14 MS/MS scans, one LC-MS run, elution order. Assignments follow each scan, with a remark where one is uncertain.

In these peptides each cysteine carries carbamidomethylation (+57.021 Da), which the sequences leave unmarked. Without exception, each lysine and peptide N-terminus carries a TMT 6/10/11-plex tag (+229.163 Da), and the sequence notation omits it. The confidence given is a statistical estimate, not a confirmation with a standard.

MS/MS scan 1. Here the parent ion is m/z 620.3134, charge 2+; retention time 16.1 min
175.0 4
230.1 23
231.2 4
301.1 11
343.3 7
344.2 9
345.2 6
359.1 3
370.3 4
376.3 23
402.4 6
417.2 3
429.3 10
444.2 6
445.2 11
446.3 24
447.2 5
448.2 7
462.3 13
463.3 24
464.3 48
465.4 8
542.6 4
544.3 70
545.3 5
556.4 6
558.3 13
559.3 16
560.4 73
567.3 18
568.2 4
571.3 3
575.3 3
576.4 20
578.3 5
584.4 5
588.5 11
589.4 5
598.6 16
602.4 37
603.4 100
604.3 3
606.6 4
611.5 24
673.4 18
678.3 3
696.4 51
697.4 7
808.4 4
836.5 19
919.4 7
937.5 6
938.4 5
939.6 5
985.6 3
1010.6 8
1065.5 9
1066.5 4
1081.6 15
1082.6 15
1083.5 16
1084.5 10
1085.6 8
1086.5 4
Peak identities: y(1) +R at 175.0, y(4) +YTQ at 567.3, y(5) +E at 696.4, b(1) +A at 301.1, b(2) +Q at 429.3, b(3) +D at 544.3, b(4) +E at 673.4, b(5) +Y at 836.5, b(6) +T at 937.5, b(7) +Q at 1065.5, y(5)-H2O at 678.3, b(6)-H2O at 919.4, a(5) at 808.4, precursor-H2O^2 at 611.5, b(3) iso1 at 545.3, y(4) iso1 at 568.2, y(5) iso1 at 697.4, b(7) iso1 at 1066.5
Match: AQDEYTQR - very likely, 90%

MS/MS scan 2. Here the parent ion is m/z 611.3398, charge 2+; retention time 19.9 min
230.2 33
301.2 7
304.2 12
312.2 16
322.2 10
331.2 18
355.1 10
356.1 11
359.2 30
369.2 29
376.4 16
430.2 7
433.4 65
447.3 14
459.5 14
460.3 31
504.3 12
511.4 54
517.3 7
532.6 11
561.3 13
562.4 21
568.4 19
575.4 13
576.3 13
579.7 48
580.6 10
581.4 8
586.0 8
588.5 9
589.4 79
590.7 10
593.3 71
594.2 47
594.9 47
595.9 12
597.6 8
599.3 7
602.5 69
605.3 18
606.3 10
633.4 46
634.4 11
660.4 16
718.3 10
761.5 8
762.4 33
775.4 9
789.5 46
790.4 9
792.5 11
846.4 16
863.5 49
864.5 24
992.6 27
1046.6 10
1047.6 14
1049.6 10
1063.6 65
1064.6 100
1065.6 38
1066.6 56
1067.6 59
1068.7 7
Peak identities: y(1) +K at 376.4, y(2) +G at 433.4, y(3) +E at 562.4, y(4) +A at 633.4, y(5) +E at 762.4, y(6) +T at 863.5, b(1) +E at 359.2, b(2) +T at 460.3, b(3) +E at 589.4, b(4) +A at 660.4, b(5) +E at 789.5, b(6) +G at 846.4, a(1) at 331.2, a(3) at 561.3, a(5) at 761.5, precursor-H2O^2 at 602.5, y(4) iso1 at 634.4, b(5) iso1 at 790.4, y(6) iso1 at 864.5
Match: ETEAEGK - very likely, 95%

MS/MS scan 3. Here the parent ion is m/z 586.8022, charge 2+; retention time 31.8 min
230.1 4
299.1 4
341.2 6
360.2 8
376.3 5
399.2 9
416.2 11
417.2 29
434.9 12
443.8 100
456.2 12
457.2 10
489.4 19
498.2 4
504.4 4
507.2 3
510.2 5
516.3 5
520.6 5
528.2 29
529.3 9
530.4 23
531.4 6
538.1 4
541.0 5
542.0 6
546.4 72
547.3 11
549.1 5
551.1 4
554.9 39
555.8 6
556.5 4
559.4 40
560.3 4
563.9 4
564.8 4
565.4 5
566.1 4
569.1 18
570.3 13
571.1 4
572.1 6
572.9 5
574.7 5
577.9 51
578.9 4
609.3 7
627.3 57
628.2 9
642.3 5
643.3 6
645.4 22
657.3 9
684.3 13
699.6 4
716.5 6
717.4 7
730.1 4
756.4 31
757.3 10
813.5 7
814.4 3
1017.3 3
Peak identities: -
Match: unidentified

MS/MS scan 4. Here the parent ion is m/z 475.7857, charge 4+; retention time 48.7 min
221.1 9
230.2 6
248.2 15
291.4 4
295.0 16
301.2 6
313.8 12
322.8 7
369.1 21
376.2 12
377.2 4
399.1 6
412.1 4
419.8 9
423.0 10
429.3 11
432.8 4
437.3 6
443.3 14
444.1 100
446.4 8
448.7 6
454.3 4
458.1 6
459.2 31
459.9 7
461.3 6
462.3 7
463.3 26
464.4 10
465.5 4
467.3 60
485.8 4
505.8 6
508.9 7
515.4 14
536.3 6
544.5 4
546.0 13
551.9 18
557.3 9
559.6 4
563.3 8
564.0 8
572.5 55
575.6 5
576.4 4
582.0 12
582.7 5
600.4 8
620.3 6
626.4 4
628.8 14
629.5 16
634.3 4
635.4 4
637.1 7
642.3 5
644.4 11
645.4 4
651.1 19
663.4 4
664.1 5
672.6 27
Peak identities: -
Match: no peptide assigned

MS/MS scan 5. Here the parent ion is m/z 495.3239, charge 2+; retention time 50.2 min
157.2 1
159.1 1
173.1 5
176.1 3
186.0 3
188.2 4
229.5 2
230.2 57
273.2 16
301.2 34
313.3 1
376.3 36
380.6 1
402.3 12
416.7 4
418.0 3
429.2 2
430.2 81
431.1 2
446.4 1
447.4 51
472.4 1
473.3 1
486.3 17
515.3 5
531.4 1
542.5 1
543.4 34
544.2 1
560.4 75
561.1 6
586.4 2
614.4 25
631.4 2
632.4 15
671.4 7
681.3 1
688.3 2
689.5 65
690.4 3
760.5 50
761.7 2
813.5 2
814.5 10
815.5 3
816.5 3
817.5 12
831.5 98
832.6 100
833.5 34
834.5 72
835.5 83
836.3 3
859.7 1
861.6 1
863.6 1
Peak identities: -
Match: unidentified

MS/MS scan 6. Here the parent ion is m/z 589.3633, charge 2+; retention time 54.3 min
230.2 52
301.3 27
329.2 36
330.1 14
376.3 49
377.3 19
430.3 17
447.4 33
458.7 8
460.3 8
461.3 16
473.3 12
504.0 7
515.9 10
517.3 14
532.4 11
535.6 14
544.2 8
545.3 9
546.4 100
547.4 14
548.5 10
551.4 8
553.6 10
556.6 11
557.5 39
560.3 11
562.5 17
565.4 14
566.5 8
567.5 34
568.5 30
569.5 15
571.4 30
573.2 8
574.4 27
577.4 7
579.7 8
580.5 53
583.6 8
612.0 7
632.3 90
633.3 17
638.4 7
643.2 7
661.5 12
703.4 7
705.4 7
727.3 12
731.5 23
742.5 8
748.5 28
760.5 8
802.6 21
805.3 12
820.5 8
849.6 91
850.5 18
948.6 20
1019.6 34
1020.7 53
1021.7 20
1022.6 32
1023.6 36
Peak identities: y(1) +K at 376.3, y(2) +A at 447.4, y(3) +V at 546.4, y(4) +D at 661.5, y(5) +S at 748.5, y(6) +T at 849.6, b(1) +V at 329.2, b(2) +T at 430.3, b(3) +S at 517.3, b(4) +D at 632.3, b(5) +V at 731.5, b(6) +A at 802.6, a(1) at 301.3, precursor-H2O^2 at 580.5, y(3) iso1 at 547.4, b(4) iso1 at 633.3, y(6) iso1 at 850.5
Match: VTSDVAK - very likely, 95%

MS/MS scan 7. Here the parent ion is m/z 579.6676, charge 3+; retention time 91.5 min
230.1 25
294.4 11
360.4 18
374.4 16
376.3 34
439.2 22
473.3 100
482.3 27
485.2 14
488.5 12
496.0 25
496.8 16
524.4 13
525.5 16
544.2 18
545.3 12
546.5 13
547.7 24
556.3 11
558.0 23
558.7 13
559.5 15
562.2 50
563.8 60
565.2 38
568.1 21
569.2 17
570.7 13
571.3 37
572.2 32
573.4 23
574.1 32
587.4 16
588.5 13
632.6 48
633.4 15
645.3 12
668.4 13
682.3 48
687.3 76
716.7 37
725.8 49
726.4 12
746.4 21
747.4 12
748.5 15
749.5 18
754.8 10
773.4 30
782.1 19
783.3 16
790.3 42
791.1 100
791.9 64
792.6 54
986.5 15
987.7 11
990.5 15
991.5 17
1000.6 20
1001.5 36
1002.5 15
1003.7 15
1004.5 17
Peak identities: y(6) at 645.3, y(7) +T at 746.4, y(9) +PF at 990.5, y(9)^2 at 496.0, b(1) +K at 587.4, b(1)^2 at 294.4, b(4) +CPF at 991.5, b(7)^2 +TGN at 632.6, b(8)^2 +V at 682.3, b(9)^2 +S at 725.8, b(10)^2 +I at 782.1, a(1) at 559.5, precursor-H2O^3 at 574.1
Match: KCPFTGNVSIR - likely, 80% or none of these - long shot, 20%

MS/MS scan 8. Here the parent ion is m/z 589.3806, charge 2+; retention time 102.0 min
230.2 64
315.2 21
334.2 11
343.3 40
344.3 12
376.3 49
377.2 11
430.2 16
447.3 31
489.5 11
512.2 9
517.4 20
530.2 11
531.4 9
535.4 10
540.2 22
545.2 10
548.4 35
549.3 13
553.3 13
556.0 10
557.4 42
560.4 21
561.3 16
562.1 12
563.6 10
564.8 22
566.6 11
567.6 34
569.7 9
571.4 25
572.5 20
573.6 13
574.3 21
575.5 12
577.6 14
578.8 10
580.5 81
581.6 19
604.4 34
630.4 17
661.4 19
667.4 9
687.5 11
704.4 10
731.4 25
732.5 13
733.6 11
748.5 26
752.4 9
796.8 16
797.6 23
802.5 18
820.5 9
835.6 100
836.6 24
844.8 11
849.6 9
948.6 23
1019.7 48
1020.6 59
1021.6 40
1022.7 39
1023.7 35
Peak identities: y(1) +K at 376.3, y(2) +A at 447.3, y(3) +T at 548.4, y(4) +L at 661.4, y(5) +S at 748.5, y(6) +S at 835.6, b(1) +I at 343.3, b(2) +S at 430.2, b(3) +S at 517.4, b(4) +L at 630.4, b(5) +T at 731.4, b(6) +A at 802.5, a(1) at 315.2, precursor-H2O^2 at 580.5, y(1) iso1 at 377.2, y(3) iso1 at 549.3, b(5) iso1 at 732.5, y(6) iso1 at 836.6
Match: ISSLTAK - very likely, 90%

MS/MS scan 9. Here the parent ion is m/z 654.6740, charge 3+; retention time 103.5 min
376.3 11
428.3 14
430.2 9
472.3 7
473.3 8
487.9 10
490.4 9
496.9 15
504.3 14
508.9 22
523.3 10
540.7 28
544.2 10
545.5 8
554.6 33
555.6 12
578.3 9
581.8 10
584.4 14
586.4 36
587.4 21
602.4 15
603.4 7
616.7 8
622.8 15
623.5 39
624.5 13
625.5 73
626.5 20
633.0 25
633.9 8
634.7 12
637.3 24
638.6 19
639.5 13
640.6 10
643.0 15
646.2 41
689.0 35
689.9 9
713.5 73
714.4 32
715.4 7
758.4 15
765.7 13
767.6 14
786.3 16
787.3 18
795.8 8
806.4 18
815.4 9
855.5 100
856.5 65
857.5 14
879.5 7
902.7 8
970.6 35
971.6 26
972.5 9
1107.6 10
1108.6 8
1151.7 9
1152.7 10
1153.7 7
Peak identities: y(4) at 430.2, y(6) +GV at 586.4, y(8) +GD at 758.4, y(9) +P at 855.5, y(9)^2 at 428.3, y(10)^2 +H at 496.9, y(11) +C at 1152.7, y(12)^2 +P at 625.5, b(4) at 584.4, b(5) +E at 713.5, b(7) +PC at 970.6, b(8) +H at 1107.6, b(8)^2 at 554.6, b(11)^2 +PGD at 689.0, b(14)^2 +GVG at 795.8, b(5) iso1 at 714.4, y(9) iso1 at 856.5, b(7) iso1 at 971.6, b(8) iso1 at 1108.6, y(11) iso1 at 1153.7
Match: LGALEPCHPGDGVGPTR - very likely, 95%

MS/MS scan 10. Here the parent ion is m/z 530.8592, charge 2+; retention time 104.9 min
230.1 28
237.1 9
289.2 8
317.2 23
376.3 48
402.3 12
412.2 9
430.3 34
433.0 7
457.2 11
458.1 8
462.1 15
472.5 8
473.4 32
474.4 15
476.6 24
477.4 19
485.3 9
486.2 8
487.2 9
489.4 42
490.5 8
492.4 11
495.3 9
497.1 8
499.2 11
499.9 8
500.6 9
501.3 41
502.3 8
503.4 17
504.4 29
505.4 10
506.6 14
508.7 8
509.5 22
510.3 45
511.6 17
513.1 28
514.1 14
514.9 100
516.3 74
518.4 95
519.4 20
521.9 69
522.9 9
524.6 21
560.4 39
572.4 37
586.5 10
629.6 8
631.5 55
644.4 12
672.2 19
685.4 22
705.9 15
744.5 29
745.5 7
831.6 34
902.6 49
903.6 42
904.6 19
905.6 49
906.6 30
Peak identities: -
Match: unidentified

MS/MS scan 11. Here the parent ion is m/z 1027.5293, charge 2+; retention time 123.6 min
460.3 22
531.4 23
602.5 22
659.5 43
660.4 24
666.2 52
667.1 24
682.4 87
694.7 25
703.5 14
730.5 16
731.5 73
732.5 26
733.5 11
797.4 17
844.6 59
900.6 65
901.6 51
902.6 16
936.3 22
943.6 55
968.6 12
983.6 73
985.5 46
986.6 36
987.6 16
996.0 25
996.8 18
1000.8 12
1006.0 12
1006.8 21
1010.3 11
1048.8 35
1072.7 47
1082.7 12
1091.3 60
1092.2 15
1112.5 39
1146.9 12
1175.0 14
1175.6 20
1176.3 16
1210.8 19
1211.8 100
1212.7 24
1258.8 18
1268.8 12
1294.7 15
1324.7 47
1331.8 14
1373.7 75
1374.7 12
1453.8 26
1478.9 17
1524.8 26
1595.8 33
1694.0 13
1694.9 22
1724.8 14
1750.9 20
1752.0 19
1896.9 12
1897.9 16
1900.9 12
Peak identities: -
Match: unassigned

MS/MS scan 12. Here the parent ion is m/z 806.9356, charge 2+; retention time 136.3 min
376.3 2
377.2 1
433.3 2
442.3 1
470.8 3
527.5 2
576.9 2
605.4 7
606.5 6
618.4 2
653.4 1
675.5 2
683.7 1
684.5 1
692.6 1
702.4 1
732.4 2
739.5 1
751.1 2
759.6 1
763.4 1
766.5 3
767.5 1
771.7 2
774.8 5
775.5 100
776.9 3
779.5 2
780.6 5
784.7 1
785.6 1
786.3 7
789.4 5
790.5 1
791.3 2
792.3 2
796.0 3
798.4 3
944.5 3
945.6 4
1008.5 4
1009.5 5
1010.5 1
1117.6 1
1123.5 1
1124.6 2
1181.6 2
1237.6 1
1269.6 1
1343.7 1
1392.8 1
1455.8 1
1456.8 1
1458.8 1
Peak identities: y(1) +K at 376.3, y(2) +G at 433.3, y(4) +LE at 675.5, y(7) +GEM[Oxidation] at 1008.5, b(3) +FID at 605.4, b(9) at 1237.6
Match: FIDGEM[Oxidation]LEGK - very likely, 85% or none of these - long shot, 15%

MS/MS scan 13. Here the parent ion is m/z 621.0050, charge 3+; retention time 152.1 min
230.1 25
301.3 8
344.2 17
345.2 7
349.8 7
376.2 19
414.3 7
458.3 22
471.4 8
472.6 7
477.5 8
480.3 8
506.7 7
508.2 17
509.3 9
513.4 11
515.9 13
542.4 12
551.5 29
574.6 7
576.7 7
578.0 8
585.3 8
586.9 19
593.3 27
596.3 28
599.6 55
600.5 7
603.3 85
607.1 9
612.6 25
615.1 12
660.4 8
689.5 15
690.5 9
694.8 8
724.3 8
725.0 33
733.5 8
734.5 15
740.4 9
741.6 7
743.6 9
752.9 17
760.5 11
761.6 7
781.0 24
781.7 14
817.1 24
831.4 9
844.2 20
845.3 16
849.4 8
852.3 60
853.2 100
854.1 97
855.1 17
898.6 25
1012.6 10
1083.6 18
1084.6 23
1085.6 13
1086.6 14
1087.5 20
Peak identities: y(7) at 760.5, y(8) +A at 831.4, b(6)^2 at 480.3, b(7)^2 +A at 515.9, b(8)^2 +A at 551.5, b(14)^2 at 844.2, b(3)-NH3 at 585.3, b(7)-H2O at 1012.6, b(7)-H2O^2 at 506.7, b(8)-H2O at 1083.6, b(8)-H2O^2 at 542.4, b(9)-H2O^2 or y(11)-H2O^2 at 578.0, y(11)^2 or b(9)^2 at 586.9, y(6) or b(4) at 689.5, precursor-H2O^3 at 615.1, y(7) iso1 at 761.6
Match: MQLSNRAAAREAASR - toss-up, 45% or none of these - toss-up, 55%

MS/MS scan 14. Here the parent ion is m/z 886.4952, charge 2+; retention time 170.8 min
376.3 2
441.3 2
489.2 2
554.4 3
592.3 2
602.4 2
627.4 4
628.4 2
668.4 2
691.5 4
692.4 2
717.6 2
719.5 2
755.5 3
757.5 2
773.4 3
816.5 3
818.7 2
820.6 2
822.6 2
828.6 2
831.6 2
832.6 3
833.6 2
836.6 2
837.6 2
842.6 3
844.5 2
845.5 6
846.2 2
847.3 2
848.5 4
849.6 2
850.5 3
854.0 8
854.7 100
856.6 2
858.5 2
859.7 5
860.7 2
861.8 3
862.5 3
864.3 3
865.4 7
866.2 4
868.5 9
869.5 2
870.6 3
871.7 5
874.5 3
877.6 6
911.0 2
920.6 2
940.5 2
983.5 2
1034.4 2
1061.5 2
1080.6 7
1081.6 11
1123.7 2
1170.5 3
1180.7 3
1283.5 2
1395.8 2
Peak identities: -
Match: no peptide assigned

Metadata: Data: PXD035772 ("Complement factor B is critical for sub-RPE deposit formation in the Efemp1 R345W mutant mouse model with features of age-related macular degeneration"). Taxonomy: Mus musculus. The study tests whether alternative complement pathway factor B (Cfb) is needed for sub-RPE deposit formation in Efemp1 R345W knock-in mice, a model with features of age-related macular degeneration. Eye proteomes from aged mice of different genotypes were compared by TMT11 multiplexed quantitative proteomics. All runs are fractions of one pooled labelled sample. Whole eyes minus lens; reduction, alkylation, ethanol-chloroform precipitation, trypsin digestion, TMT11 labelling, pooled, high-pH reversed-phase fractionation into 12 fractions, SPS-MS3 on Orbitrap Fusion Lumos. Cleavage enzyme: trypsin. Mass spectrometer: Orbitrap Fusion Lumos. Fragmentation method: CID. Fragment m/z values are accurate only to about 0.5.